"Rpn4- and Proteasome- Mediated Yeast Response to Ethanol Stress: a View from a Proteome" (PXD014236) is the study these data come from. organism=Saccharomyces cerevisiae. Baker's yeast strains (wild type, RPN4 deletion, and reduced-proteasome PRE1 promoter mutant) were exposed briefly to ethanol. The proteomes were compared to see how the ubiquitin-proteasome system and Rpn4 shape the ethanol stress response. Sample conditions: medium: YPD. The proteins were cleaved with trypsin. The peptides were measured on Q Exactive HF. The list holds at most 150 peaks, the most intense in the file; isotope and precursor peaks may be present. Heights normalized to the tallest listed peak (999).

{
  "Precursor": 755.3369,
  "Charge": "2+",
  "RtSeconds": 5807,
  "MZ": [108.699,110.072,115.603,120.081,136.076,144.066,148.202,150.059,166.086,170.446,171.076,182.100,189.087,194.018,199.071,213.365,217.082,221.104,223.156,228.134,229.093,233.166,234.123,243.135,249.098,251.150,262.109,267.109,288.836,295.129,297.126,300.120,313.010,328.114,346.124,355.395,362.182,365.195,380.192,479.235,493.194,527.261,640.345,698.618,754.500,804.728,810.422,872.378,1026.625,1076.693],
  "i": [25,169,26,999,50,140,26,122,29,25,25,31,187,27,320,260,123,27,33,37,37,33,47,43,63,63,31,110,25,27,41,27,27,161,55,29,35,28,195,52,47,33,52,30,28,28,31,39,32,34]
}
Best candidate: DTEFIEHLNNFM 99%
Mods: none
Molecular formula: C67H96N16O22S
Calculated mass: 1508.6606 Da
Mass error: -0.9 ppm
Bonds covered: 6 of 11
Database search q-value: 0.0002
Protein: ATP-dependent 6-phosphofructokinase subunit beta (PFK2, P16862)
Species: Saccharomyces cerevisiae
Observed mass: 1508.659 Da
Residues the ladder does not order: D1-T2, I5-H7, L8-N10
Peak annotations:
110.072 → imm(H)
120.081 → imm(F)
150.059 → y1
189.087 → a2
199.071 → b2-H2O
217.082 → b2
223.156 → int HL-CO
228.134 → int LN
229.093 → int NN
243.135 → int IE
249.098 → int EH-H2O
251.150 → int HL
267.109 → int EH
297.126 → y2
328.114 → b3-H2O
346.124 → b3
362.182 → int IEH-H2O
365.195 → int HLN
380.192 → int IEH
479.235 → int HLNN
493.194 → b4
527.261 → int FIEH
872.378 → b7